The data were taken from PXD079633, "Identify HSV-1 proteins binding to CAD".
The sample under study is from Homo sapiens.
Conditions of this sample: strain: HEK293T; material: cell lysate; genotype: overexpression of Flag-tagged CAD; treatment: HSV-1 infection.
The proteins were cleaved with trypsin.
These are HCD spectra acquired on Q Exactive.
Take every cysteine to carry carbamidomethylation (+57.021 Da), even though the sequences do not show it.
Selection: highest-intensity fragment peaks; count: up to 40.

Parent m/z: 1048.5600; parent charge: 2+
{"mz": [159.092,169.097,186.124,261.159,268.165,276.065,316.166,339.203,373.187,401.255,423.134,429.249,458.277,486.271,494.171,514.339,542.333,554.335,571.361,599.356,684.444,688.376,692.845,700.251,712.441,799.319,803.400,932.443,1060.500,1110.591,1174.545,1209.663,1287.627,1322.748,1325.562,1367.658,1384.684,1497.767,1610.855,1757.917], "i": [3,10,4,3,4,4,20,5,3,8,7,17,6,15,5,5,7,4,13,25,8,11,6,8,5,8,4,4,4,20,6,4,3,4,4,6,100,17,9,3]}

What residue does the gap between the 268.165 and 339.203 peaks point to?
The gap comes to 71.038. The residue that fits is alanine (A), residue mass 71.037.

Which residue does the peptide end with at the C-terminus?
Arginine, i.e. R.

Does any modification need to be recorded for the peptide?
The answer is no.

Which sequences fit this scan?
1. GLPAFLLPLNQEDNTNLAR (prob. 99%)

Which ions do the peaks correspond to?
169.097 = internal-PA; 261.159 = internal-FL; 268.165 = b3; 316.166 = internal-PAF; 339.203 = b4; 429.249 = internal-LPAF; 458.277 = a5; 486.271 = b5; 542.333 = internal-PAFLL; 571.361 = a6; 599.356 = b6; 684.444 = a7; 688.376 = y6; 692.845 = y12^2+; 712.441 = b7; 803.400 = y7; 932.443 = y8; 1060.500 = y9; 1174.545 = y10; 1287.627 = y11; 1367.658 = y12-NH3; 1384.684 = y12; 1497.767 = y13; 1610.855 = y14; 1757.917 = y15

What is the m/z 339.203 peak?
Peak m/z 339.203 -> b4: the first 4 residues (GLPA), charge 1+.

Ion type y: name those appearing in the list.
y6, y7, y8, y9, y10, y11, y12, y13, y14 and y15.